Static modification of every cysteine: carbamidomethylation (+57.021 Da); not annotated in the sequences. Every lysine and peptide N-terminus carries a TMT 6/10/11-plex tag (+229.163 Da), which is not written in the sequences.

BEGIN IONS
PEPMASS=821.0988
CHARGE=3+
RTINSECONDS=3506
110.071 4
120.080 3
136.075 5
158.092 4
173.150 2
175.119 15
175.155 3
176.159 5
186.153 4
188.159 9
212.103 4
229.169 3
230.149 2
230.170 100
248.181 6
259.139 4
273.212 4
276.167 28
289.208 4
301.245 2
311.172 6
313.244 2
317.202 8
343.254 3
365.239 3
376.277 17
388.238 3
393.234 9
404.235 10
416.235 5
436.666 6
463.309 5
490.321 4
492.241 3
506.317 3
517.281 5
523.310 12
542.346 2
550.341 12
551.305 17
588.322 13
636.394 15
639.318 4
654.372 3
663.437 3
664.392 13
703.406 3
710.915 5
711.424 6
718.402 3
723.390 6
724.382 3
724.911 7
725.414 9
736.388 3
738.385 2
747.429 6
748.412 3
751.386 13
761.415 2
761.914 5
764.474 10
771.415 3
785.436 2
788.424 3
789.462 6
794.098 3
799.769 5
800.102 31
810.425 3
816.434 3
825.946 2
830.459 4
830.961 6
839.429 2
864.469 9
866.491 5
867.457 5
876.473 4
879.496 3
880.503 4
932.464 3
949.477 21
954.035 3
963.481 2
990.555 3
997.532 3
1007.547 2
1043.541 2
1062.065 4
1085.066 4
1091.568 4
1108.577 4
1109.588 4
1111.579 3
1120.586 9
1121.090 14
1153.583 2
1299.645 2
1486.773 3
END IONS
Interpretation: SSFIM(+15.99)ESQKPNVFSETR - 99%
Mods: oxidation on M5
Precursor mass error: +0.9 ppm
Matched intensity: 44%
Bonds covered: 12 of 16
From protein: Chromosome alignment-maintaining phosphoprotein 1 (Champ1, Q8K327)
Residues: 471-487
Precursor neutral mass: 2460.275 Da
Residues the ladder does not order: S7-K9, P10-N11, S14-E15
Peak labels: 175.12 y1 | 276.17 y2 | 492.24 y4 | 639.32 y5 | 738.39 y6 | 949.48 y8 | 761.42 y11 2+ | 825.95 y12 2+ | 317.20 b1 | 404.24 b2 | 551.31 b3 | 664.39 b4 | 158.09 y1-NH3 | 259.14 y2-NH3 | 932.46 y8-NH3 | 747.43 b5-CH4SO | 876.47 b6-CH4SO | 748.41 b9-NH3 2+ | 1085.07 b15-NH3 2+ | 289.21 a1 | 523.31 a3 | 636.39 a4 | 799.77 parent-CH4SO 3+ | 311.17 internal PNV | 120.08 imm F | 230.17 tag ion

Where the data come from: Species in the dataset: Homo sapiens and Mus musculus. Sample details: method: TMT isobaric labelling, high pH reversed-phase fractionation, nanoLC-MS/MS DDA; fraction: fraction 3. For digestion, trypsin was used. The peptide ions were fragmented by HCD.